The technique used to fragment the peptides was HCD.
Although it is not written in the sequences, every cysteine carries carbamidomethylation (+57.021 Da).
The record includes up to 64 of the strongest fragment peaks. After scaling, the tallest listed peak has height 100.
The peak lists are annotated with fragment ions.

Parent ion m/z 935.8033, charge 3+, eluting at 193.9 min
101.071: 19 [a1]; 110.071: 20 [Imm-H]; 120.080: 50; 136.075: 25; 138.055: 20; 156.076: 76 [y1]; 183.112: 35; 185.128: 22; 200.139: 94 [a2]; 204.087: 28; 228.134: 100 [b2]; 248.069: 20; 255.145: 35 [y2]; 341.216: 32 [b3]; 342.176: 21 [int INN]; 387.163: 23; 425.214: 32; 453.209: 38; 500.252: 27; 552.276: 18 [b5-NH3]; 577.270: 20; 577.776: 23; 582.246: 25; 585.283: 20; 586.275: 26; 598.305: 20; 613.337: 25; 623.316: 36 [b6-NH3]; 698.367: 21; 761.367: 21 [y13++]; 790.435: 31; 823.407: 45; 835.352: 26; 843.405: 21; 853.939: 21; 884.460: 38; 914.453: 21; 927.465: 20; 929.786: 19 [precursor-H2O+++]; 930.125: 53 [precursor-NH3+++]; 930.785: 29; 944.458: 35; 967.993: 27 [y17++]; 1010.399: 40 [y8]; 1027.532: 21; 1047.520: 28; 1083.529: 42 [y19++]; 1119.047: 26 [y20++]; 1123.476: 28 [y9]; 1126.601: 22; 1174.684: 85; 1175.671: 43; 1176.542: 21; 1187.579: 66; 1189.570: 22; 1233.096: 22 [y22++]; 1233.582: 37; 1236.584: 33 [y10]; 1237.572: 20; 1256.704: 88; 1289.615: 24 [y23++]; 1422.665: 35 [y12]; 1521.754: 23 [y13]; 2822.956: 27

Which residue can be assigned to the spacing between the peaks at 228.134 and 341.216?
Delta = 113.082; match: leucine or isoleucine (L/I) (residue mass 113.084).

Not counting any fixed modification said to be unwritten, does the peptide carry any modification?
No, there is none to report.

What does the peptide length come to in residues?
Its length is 25 residues.

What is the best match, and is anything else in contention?
  QVINNACATQAIVSVLLNCTHQDVH | 90%

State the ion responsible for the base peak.
m/z 228.134 is assigned as b2, that is, the first 2 residues (QV), charge 1+.

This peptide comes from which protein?
Ubiquitin carboxyl-terminal hydrolase isozyme L5 (UCHL5, Q9Y5K5), residues 82 to 106.

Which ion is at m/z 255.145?
m/z 255.145 represents y2, namely the last 2 residues (VH), charge 1+.